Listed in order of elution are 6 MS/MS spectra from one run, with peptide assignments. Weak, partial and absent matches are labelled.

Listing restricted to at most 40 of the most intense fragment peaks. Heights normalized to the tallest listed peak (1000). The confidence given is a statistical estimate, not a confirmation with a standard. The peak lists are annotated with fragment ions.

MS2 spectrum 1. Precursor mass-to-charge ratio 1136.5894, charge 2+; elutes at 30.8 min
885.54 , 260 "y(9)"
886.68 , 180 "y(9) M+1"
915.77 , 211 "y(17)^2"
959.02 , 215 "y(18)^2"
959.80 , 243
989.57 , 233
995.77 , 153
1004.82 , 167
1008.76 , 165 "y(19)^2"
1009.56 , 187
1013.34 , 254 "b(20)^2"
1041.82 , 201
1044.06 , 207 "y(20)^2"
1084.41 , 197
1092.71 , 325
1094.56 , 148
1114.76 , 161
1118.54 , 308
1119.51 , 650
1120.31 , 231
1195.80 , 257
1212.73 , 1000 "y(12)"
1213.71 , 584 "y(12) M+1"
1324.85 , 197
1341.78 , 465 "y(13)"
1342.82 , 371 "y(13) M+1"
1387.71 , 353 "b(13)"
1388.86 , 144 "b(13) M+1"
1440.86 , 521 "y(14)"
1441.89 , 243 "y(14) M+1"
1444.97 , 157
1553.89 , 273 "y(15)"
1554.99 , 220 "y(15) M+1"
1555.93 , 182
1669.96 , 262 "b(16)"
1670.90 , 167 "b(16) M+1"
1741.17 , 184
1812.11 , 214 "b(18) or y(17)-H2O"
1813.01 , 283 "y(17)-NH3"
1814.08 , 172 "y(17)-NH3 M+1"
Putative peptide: GQAVSFEIVEGNRGPQAANVTK (high)
Precursor mass error: +1.5 ppm | Protein match: Cold shock protein CspB (cspB, P32081)

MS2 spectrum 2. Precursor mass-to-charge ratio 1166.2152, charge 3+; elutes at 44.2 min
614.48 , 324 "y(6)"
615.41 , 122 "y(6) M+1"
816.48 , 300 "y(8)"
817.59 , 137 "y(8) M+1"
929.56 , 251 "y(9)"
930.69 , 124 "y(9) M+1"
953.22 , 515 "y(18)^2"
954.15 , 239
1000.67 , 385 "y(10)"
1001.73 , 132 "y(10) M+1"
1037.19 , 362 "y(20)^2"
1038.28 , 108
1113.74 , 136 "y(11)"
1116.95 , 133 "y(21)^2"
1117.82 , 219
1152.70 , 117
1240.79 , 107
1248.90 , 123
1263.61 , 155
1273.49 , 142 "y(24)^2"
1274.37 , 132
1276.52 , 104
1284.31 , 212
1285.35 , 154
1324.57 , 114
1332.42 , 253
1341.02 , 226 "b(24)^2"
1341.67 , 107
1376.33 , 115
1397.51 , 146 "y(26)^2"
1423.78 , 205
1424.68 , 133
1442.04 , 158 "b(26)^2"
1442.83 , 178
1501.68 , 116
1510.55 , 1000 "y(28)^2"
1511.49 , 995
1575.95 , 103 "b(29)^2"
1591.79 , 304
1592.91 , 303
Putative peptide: TN(+0.98)NFPEFTGRVC(+57.02)PAPC(+57.02)EGSC(+57.02)TLAISDPAVSIK (very low); TNNFPEFTGRVC(+57.02)PAPC(+57.02)EGSC(+57.02)TLAISDPAVSIK as its M+1 isotope (very low); TNN(+0.98)FPEFTGRVC(+57.02)PAPC(+57.02)EGSC(+57.02)TLAISDPAVSIK (very low)
Protein match: Glutamate synthase [NADPH] small chain (gltB, O34399)

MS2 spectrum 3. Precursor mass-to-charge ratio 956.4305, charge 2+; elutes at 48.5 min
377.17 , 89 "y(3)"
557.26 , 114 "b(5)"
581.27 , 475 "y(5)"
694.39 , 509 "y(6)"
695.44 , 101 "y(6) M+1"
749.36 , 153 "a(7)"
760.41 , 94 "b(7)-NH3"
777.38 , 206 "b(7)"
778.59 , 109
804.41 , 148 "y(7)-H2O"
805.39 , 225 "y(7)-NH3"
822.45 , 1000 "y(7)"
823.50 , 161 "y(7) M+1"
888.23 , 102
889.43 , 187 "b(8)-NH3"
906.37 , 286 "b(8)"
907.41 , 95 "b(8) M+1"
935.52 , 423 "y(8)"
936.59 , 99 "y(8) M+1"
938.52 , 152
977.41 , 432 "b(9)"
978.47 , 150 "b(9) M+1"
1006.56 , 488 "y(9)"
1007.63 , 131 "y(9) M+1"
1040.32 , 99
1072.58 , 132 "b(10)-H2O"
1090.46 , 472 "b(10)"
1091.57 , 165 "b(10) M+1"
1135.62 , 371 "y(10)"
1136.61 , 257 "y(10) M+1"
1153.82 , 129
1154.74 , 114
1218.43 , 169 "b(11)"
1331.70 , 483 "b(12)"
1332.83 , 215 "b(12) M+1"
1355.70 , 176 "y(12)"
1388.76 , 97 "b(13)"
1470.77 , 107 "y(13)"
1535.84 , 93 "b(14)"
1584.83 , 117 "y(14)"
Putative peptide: (+26.02)-TAENDGYEAIQLGFDDK (fairly high)
Precursor mass error: -3.6 ppm | Protein match: Large ribosomal subunit protein uL3 (rplC, P42920)

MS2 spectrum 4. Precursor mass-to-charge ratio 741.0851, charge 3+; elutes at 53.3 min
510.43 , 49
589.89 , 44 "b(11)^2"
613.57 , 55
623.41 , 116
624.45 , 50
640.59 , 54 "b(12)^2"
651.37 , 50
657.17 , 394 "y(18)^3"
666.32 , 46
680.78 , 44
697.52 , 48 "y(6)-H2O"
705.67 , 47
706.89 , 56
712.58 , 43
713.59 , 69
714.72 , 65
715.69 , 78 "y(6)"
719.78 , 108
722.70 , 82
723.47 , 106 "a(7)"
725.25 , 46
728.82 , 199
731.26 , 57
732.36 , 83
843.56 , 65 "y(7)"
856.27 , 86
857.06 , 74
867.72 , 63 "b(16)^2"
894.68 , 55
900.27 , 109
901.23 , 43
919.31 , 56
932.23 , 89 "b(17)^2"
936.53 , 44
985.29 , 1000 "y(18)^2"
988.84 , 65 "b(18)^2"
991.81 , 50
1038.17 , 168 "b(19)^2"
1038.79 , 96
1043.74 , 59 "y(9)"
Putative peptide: (+26.02)-LLPGRMGGEQITVQNLEIVK (fairly high)
Precursor mass error: +1.6 ppm | Protein match: Large ribosomal subunit protein uL3 (rplC, P42920)

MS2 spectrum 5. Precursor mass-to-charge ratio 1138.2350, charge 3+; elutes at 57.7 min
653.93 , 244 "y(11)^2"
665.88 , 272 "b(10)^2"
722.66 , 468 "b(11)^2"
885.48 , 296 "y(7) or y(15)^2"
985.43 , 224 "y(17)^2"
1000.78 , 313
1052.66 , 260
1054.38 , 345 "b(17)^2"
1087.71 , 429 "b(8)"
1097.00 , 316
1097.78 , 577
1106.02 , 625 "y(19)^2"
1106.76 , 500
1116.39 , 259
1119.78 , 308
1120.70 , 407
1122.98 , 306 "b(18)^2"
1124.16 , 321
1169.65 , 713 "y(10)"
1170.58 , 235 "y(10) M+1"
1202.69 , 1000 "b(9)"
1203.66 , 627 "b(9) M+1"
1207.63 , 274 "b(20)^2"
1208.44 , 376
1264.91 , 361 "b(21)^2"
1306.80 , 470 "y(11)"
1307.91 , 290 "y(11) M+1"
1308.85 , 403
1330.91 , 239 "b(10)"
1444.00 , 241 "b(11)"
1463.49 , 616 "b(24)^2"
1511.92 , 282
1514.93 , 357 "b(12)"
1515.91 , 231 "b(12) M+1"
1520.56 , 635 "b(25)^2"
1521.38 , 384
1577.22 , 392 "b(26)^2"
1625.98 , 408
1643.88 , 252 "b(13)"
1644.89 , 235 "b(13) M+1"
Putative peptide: YNQLLRIE(+57.02)DQLAETAQYHGINSFYNLNK (very low); (+57.02)-YNQLLRIEDQLAETAQYHGINSFYNLNK (very low); YNQLLRIED(+57.02)QLAETAQYHGINSFYNLNK (very low)

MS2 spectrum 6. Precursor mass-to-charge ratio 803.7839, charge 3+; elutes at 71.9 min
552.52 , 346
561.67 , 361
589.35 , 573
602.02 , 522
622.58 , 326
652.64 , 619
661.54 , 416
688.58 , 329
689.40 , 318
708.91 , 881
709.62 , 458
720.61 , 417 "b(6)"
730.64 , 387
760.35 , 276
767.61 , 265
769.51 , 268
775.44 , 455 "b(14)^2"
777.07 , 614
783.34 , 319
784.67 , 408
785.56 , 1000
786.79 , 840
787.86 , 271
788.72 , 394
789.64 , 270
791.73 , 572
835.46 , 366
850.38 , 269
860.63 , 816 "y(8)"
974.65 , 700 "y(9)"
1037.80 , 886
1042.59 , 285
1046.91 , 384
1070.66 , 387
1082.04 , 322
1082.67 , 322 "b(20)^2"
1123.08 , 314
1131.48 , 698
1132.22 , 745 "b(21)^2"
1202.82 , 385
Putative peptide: (+26.02)-KLLEIPSDVTVTLNDNNTVAVK (very low)

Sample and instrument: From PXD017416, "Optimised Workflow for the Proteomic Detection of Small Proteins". Sample source (organism): Bacillus subtilis subsp. subtilis str. 168. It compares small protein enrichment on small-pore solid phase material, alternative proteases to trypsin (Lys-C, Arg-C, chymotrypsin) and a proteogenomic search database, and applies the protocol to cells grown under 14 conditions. Sample details: strain: 168 trp+; material: cells (intracellular proteins); extract: Lys-C digest; method: LTQ Orbitrap Elite, CID. The protease used was trypsin. The experiment used CID for fragmentation. Fragments were measured at unit resolution, so match them within 0.5 m/z.